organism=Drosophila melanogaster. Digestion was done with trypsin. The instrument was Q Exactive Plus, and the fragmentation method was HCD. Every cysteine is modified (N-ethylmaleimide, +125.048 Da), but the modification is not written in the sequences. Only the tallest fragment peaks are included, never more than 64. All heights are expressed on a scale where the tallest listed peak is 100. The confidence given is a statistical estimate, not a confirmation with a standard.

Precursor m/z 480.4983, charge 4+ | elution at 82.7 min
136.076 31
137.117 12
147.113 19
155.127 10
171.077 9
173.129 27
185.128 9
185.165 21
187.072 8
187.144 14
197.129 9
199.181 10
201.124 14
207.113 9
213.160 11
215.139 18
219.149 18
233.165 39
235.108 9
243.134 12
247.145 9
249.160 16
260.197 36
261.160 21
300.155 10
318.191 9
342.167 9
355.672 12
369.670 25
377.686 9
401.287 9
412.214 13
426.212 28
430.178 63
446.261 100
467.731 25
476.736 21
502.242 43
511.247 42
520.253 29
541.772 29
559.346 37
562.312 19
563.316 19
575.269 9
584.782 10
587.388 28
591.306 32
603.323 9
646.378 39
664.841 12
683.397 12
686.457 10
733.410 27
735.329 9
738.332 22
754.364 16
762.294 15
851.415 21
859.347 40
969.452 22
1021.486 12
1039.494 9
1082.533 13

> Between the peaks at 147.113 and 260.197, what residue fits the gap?
The spacing of 113.084 matches leucine or isoleucine (L/I), whose residue mass is 113.084.

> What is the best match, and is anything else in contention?
GTHAHAYITSFSSIGELK [0.99]

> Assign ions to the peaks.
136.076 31 imm. Y
137.117 12 ?
147.113 19 y1
155.127 10 ?
171.077 9 ?
173.129 27 int. SI-CO
185.128 9 ?
185.165 21 ?
187.072 8 int. GE
187.144 14 int. IT-CO
197.129 9 int. IT-H2O
199.181 10 ?
201.124 14 int. SI
207.113 9 int. AY-CO
213.160 11 ?
215.139 18 int. IT
219.149 18 ?
233.165 39 ?
235.108 9 int. AY
243.134 12 int. EL
247.145 9 ?
249.160 16 ?
260.197 36 y2
261.160 21 ?
300.155 10 int. IGE
318.191 9 ?
342.167 9 ?
355.672 12 ?
369.670 25 b7²⁺
377.686 9 ?
401.287 9 ?
412.214 13 ?
426.212 28 b8²⁺
430.178 63 ?
446.261 100 y4
467.731 25 b9-H2O²⁺
476.736 21 b9²⁺
502.242 43 ?
511.247 42 b10-H2O²⁺
520.253 29 b10²⁺
541.772 29 ?
559.346 37 y5
562.312 19 ?
563.316 19 ?
575.269 9 b6
584.782 10 b11-H2O²⁺
587.388 28 ?
591.306 32 ?
603.323 9 ?
646.378 39 y6
664.841 12 ?
683.397 12 ?
686.457 10 ?
733.410 27 y7
735.329 9 ?
738.332 22 b7
754.364 16 ?
762.294 15 ?
851.415 21 b8
859.347 40 ?
969.452 22 ?
1021.486 12 b10-H2O
1039.494 9 b10
1082.533 13 ?

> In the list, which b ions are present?
b6, b7, b8, b9 and b10.